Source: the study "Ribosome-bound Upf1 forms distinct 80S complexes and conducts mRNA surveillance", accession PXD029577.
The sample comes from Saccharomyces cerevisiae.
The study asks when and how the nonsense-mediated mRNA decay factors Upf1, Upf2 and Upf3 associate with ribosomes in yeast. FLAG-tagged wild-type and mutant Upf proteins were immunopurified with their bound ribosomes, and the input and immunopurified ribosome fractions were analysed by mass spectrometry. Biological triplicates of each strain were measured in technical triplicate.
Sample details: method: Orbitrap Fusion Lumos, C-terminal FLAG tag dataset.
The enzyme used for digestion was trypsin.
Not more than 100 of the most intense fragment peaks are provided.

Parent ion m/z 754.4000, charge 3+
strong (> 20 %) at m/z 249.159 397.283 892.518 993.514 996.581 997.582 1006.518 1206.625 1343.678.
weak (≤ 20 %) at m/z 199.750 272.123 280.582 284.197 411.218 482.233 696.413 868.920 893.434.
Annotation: 249.16 a2, 1206.63 y11, 1343.68 y12, 1006.52 y9, 893.43 y8, 284.20 int VLA, 272.12 int GDV
Top candidate: YIGDVLASVHSIIANEADFVK
Probability: 0.60
Next best: none in contention
Precursor neutral mass: 2260.178 Da